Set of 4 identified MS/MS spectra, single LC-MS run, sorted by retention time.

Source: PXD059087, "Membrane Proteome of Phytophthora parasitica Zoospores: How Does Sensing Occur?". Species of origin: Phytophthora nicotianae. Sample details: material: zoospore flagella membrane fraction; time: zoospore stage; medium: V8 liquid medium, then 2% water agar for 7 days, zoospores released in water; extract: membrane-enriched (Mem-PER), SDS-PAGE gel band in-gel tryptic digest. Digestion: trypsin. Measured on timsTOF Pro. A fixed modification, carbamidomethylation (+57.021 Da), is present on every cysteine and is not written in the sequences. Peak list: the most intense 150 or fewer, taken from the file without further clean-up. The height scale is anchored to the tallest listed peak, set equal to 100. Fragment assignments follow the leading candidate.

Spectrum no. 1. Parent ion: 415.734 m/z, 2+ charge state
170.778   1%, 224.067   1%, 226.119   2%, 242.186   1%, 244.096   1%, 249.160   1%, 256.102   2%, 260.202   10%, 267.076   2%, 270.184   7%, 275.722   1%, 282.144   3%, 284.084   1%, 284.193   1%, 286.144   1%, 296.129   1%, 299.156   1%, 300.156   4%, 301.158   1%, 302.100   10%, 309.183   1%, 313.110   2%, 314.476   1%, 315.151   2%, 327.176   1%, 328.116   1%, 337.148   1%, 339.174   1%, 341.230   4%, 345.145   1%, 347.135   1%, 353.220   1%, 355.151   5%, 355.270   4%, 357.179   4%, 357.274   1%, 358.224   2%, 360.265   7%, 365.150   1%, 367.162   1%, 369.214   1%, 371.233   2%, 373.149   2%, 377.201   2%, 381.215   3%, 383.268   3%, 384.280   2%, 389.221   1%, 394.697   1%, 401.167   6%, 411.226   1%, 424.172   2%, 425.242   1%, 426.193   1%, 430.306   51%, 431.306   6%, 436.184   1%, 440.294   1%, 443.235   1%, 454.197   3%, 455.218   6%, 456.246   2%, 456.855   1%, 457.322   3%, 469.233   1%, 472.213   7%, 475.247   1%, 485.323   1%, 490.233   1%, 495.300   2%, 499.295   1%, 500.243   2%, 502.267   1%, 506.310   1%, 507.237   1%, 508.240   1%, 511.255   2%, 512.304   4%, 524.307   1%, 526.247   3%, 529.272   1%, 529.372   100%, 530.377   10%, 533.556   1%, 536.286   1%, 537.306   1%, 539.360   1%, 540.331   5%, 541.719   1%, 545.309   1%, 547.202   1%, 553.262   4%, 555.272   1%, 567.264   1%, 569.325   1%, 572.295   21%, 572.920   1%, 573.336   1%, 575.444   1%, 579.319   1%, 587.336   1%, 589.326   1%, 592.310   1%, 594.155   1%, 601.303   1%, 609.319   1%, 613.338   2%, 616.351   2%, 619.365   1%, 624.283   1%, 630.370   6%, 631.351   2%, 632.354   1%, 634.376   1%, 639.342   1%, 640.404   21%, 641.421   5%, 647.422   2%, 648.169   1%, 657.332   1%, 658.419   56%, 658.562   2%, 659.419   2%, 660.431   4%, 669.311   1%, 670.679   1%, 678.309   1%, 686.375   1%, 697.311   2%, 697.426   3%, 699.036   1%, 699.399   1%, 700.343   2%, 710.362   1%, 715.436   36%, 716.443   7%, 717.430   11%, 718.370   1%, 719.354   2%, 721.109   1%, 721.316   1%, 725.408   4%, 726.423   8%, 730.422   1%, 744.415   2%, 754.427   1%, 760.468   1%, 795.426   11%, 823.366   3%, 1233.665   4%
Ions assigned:
| m/z | ion |
|---|---|
| 260.20 | y2 +IK |
| 430.31 | y4 +AV |
| 529.37 | y5 +V |
| 658.42 | y6 +E |
| 715.44 | y7 +G |
| 358.22 | y7^2+ |
| 302.10 | b3 +DGE |
| 401.17 | b4 +V |
| 472.21 | b5 +A |
| 242.19 | y2-H2O |
| 640.40 | y6-H2O |
| 697.43 | y7-H2O |
| 454.20 | b5-H2O |
| 553.26 | b6-H2O |
| 270.18 | int VAV |
| 286.14 | int GEV |
| 300.16 | int EVA |
| 357.18 | int GEVA |
| 383.27 | int VAVI |
| 301.16 | int EVA M+1 |
| 431.31 | y4 M+1 |
| 530.38 | y5 M+1 |
| 659.42 | y6 M+1 |
| 716.44 | y7 M+1 |
Rank 1: DGEVAVIK
Est. probability: 99%
Measured neutral mass: 829.453 Da | Residues the ladder does not order: I7-K8

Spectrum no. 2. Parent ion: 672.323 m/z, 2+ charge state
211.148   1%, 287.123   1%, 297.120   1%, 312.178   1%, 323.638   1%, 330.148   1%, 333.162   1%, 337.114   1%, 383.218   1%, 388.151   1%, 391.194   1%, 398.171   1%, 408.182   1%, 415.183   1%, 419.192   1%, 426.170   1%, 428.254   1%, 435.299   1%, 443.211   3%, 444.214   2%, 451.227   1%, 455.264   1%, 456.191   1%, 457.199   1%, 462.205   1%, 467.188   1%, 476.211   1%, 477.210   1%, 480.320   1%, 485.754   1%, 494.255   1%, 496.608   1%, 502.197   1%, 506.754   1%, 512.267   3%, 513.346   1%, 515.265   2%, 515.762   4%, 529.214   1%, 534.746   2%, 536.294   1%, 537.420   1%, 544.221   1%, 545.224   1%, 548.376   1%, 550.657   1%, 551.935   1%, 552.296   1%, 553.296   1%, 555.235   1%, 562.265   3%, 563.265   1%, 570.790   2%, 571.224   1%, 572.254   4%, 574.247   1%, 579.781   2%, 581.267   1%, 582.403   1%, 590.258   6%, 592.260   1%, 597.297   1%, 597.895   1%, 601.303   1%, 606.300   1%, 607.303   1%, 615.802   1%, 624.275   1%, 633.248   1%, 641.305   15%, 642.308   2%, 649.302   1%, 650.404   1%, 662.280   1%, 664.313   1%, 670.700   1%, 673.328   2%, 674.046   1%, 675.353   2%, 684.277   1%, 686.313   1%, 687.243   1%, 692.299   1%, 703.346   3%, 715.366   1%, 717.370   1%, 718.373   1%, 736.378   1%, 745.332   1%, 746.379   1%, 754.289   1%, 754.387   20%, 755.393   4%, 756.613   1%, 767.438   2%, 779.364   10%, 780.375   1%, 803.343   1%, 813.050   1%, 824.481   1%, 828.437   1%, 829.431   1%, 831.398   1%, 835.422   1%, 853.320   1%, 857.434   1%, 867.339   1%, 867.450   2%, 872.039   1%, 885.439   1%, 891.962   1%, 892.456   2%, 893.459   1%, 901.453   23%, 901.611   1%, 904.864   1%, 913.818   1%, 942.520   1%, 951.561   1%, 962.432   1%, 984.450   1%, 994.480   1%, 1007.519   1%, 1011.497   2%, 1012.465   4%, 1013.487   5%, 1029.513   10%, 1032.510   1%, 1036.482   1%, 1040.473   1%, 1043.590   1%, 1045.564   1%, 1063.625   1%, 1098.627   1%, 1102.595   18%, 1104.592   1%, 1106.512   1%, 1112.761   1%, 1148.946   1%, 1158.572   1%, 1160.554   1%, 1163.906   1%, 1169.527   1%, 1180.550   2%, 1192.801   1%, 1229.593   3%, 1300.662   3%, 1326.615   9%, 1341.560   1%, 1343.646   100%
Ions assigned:
| m/z | ion |
|---|---|
| 312.18 | y2 +HR |
| 383.22 | y3 +A |
| 512.27 | y4 +E |
| 641.31 | y5 +E |
| 754.39 | y6 +I |
| 901.45 | y7 +F |
| 451.23 | y7^2+ |
| 1029.51 | y8 +Q |
| 515.27 | y8^2+ |
| 1158.57 | y9 +E |
| 579.78 | y9^2+ |
| 1229.59 | y10 +A |
| 590.26 | b6 |
| 703.35 | b7 +I |
| 1169.53 | b11 |
| 494.26 | y4-H2O |
| 624.28 | y5-NH3 |
| 736.38 | y6-H2O |
| 1011.50 | y8-H2O |
| 506.75 | y8-NH3^2+ |
| 606.30 | y10-H2O^2+ |
| 297.12 | b4-H2O |
| 426.17 | b5-NH3 |
| 572.25 | b6-H2O |
| 686.31 | b7-NH3 |
| 562.27 | a6 |
| 1343.65 | parent |
| 467.19 | int EEAH |
| 563.27 | a6 M+1 |
| 642.31 | y5 M+1 |
| 755.39 | y6 M+1 |
Rank 1: GGAEQFIEEAHR
Est. probability: 99%
Measured neutral mass: 1342.631 Da | Residues the ladder does not order: none

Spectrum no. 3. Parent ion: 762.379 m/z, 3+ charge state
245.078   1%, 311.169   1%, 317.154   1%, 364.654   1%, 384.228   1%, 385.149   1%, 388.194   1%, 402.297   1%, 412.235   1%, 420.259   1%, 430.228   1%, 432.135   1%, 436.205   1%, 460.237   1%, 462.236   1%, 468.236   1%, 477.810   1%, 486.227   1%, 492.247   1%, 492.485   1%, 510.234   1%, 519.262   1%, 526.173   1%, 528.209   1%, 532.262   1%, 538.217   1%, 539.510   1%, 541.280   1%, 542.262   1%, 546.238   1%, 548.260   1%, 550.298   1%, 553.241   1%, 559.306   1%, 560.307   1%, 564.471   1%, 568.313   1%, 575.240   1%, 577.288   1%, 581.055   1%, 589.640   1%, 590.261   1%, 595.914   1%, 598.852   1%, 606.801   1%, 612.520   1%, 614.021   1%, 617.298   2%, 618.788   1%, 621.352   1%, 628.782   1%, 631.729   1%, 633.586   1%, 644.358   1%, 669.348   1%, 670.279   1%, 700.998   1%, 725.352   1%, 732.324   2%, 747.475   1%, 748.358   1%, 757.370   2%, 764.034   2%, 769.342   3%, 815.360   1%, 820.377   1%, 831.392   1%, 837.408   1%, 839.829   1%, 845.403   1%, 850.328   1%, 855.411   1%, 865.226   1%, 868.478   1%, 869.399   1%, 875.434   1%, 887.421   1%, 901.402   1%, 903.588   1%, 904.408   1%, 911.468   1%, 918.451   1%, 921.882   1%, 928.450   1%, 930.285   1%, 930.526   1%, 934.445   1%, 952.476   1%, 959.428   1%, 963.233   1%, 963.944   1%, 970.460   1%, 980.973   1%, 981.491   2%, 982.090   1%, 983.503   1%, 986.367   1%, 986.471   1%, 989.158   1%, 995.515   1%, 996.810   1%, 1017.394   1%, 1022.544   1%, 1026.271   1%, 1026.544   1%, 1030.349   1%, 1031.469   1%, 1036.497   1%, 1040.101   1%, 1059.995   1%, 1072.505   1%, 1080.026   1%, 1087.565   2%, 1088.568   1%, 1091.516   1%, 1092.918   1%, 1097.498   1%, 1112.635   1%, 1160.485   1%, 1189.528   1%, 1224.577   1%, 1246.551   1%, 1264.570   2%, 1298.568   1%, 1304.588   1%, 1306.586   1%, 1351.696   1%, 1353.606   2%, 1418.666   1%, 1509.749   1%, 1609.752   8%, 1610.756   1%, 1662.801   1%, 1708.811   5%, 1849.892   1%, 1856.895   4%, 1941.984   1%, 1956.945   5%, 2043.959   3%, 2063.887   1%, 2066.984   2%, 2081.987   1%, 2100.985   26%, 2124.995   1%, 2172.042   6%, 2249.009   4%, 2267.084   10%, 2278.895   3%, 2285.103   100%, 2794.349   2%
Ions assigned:
| m/z | ion |
|---|---|
| 550.30 | y4 |
| 311.17 | y5^2+ +A |
| 837.41 | y7 +DT |
| 748.36 | y14^2+ |
| 1609.75 | y15 +N |
| 1708.81 | y16 +V |
| 928.45 | y17^2+ +F |
| 1956.95 | y18 +T |
| 2043.96 | y19 +S |
| 2100.99 | y20 +G |
| 701.00 | y20^3+ |
| 2172.04 | y21 +A |
| 430.23 | b5 |
| 820.38 | y7-NH3 |
| 934.45 | y8-H2O |
| 532.26 | y9-NH3^2+ |
| 970.46 | y18-NH3^2+ |
| 2285.10 | parent |
| 462.24 | int TFVN |
| 1610.76 | y15 M+1 |
Rank 1: LAGSTFVNGSSPSKDDTAVFER
Est. probability: 90%
Measured neutral mass: 2284.115 Da | Residues the ladder does not order: G9-D15, D16-T17, V19-R22

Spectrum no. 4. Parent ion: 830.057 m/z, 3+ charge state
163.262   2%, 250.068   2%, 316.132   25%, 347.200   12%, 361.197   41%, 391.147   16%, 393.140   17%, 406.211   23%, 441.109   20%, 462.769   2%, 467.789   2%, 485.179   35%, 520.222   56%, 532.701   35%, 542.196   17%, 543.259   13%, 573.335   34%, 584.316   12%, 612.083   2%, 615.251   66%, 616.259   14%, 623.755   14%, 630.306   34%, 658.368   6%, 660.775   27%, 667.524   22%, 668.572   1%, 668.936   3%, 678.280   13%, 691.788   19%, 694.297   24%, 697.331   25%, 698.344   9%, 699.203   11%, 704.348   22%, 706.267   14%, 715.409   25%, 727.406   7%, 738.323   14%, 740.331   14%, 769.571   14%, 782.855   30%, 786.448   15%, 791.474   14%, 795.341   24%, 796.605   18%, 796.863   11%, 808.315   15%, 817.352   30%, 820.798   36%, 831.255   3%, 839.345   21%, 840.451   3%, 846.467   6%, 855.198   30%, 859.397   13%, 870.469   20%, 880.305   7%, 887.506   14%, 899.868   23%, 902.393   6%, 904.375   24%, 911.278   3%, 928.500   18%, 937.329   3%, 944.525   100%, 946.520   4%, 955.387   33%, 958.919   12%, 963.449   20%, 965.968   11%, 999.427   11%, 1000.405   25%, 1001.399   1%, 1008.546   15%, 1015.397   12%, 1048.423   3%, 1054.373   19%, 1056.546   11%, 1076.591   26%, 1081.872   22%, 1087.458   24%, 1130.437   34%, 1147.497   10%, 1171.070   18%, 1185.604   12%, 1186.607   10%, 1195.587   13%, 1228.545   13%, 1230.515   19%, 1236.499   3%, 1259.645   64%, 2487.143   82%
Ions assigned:
| m/z | ion |
|---|---|
| 573.34 | y5 |
| 786.45 | y7 +NV |
| 887.51 | y8 +T |
| 944.53 | y9 +G |
| 1259.65 | y11 +WE |
| 485.18 | b4 |
| 542.20 | b5 +G |
| 738.32 | b7 +PV |
| 839.35 | b8 +T |
| 1130.44 | b10 +CM |
| 870.47 | y8-NH3 |
| 1056.55 | y10-NH3 |
| 391.15 | int CMV |
Rank 1: YM[+15.9949]SSGPVTCMVWEGTNVVLEGR
Est. probability: 90%
Protein's organism: Phytophthora nicotianae | Measured neutral mass: 2487.149 Da | Residues the ladder does not order: Y1-S4, P6-V7, C9-M10, W12-E13, N16-V17, V18-R22